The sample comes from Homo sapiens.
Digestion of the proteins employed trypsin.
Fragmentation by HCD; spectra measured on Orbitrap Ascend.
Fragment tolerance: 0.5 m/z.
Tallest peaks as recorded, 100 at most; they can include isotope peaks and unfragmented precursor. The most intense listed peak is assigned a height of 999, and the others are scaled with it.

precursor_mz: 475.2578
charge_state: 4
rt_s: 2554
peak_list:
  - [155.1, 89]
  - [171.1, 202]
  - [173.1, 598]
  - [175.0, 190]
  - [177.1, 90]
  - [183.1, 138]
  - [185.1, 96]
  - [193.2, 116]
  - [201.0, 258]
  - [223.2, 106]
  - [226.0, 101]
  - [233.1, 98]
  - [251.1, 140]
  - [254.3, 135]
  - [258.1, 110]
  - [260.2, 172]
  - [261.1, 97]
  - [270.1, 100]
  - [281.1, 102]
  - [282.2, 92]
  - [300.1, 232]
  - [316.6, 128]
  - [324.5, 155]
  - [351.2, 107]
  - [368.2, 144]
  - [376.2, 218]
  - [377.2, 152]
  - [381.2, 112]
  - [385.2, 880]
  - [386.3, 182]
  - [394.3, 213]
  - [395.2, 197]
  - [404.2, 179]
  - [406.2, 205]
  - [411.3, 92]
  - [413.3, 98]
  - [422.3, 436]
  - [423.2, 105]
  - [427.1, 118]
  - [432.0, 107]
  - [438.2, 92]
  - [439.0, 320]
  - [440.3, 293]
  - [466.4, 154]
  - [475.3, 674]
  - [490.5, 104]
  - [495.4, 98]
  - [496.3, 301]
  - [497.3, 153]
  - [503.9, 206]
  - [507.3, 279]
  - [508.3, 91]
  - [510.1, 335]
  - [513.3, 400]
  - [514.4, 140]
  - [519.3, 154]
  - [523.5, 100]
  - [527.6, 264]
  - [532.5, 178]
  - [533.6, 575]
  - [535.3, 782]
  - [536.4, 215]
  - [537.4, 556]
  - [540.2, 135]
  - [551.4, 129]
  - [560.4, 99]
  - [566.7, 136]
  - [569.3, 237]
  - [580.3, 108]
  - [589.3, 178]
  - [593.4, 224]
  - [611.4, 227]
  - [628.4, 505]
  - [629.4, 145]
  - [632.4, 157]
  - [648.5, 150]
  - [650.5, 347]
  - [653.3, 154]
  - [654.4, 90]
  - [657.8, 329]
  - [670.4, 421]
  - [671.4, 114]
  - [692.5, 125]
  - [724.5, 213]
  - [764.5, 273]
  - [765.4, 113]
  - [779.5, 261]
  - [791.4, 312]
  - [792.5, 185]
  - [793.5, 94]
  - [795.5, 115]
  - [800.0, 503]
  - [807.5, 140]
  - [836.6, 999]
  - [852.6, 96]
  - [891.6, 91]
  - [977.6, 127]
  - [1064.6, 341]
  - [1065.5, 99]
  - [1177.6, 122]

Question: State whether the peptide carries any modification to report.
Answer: Yes. On the peptide: a heavy SILAC label on R19.

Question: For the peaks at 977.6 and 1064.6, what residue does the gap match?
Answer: With a residue mass of 87.0, serine (S) matches the gap of 87.0.

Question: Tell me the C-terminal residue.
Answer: Arginine, written R.

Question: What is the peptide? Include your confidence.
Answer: VTVAGGVHISGLHTESAPR[Label:13C(6)15N(4)] (0.99)

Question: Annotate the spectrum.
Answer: y1 = 185.1, y4 = 440.3, y5 = 569.3, y6 = 670.4, y7 = 807.5, y9 = 977.6, y10 = 1064.6, y11 = 1177.6, y11(2+) = 589.3, y12(2+) = 657.8, y12(3+) = 439.0, y15(3+) = 510.1, y16(2+) = 800.0, b2 = 201.0, b3 = 300.1, y5-H2O = 551.4, b12-H2O(2+) = 537.4, a2 = 173.1, y15(2+) or b16-H2O(2+) = 764.5, y6+i = 671.4, y10+i = 1065.5

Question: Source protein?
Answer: Fatty acid synthase (FASN, P49327), residues 1086 to 1104.